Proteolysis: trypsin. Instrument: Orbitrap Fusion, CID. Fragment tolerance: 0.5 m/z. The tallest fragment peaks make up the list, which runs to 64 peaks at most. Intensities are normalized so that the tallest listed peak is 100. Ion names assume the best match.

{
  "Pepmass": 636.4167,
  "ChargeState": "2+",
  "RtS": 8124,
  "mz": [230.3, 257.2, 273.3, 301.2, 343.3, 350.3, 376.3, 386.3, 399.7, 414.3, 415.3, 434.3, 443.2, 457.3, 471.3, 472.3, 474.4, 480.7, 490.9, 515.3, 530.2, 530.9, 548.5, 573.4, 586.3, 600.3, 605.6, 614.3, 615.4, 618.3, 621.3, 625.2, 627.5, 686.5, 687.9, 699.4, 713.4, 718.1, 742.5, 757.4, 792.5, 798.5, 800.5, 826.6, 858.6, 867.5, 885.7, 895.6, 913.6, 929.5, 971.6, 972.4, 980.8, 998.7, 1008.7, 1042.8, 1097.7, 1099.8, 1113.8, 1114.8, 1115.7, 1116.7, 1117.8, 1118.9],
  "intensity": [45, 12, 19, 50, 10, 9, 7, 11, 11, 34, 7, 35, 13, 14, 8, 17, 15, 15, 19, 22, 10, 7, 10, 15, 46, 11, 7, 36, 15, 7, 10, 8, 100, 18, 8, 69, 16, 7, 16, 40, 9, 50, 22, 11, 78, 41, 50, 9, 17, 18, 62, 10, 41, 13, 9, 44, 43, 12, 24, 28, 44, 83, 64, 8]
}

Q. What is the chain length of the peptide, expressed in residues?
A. 10 amino acid residues.

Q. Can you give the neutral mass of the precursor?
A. Evaluating 2 × (m/z − 1.00728) gives 1270.819 Da.

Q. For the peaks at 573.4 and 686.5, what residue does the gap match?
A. The two peaks differ by 113.1; this matches leucine or isoleucine (L/I), residue mass 113.1.

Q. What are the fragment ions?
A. y4 (474.4); y5 +V (573.4); y6 +L (686.5); y7 +A (757.4); y8 +T (858.6); y9 +L (971.6); b1 +[TMT6plex]-A (301.2); b2 +L (414.3); b3 +T (515.3); b4 +A (586.3); b5 +L (699.4); b6 +V (798.5); b7 +S (885.7); b8 +L (998.7); b9 +V (1097.7); y2-17 (257.2); y4-17 (457.3); b7-18 (867.5); a1 (273.3); a2 (386.3); parent-18^2 (627.5); b2 M+1 (415.3); y9 M+1 (972.4)

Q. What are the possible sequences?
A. [TMT6plex]-ALTALVSLVR
Confidence in the match: 0.99